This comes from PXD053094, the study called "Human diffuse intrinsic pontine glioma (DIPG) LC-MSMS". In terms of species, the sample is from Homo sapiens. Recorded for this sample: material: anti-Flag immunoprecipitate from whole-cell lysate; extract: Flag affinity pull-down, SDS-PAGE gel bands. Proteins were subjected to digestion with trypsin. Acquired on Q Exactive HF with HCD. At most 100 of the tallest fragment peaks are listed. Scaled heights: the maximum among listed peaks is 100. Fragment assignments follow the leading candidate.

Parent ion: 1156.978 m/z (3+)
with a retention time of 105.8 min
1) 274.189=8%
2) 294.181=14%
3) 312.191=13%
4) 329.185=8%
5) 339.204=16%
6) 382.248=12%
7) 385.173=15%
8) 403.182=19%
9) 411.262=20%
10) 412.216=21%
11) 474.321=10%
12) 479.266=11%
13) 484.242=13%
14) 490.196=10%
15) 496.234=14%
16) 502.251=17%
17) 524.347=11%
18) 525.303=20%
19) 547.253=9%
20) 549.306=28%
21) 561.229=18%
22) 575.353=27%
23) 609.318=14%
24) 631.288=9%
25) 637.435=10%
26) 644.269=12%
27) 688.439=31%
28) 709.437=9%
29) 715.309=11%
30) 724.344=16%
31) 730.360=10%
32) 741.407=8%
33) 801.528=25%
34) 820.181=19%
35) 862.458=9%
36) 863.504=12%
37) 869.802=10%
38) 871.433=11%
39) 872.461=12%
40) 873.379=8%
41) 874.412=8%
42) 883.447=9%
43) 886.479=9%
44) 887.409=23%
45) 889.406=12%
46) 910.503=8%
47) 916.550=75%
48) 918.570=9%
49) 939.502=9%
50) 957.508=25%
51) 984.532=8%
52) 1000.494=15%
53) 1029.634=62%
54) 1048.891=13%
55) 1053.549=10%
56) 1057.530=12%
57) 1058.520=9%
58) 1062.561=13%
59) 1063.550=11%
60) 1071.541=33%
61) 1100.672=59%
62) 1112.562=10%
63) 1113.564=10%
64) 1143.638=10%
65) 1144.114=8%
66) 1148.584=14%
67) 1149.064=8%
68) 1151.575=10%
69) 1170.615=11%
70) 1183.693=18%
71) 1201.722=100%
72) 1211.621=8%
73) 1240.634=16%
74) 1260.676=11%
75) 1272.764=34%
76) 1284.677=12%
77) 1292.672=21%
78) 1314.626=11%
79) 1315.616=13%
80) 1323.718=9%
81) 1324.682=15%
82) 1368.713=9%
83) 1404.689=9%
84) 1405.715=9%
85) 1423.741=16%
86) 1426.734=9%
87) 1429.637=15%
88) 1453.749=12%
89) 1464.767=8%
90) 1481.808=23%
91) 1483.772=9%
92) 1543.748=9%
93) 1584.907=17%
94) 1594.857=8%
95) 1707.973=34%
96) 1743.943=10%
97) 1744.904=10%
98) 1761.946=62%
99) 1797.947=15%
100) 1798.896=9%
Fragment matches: 1201.722: y11; 916.550: y8; 1761.946: y17; 1029.634: y9; 1100.672: y10; 1272.764: y12; 1707.973: b16; 688.439: y6; 575.353: y5; 801.528: y7; 525.303: internal-PADKI; 411.262: internal-PTLV; 1183.693: b11; 339.204: internal-IPAG; 1423.741: y13; 294.181: internal-IPT-H2O; 312.191: internal-IPT; 872.461: y17-H2O²⁺; 1170.615: y23-NH3²⁺; 637.435: b6; 1743.943: y17-H2O; 490.196: internal-PAGLC[+47.9847]; 1744.904: y17-NH3; 1143.638: y22²⁺; 1405.715: y13-H2O; 274.189: y2
Top candidate: LIPTLVSIM[+15.9949]QAPADKIPAGLC[+47.9847]ATAIDILTTVVR
Conf.: low
Neutral mass: 3467.912 Da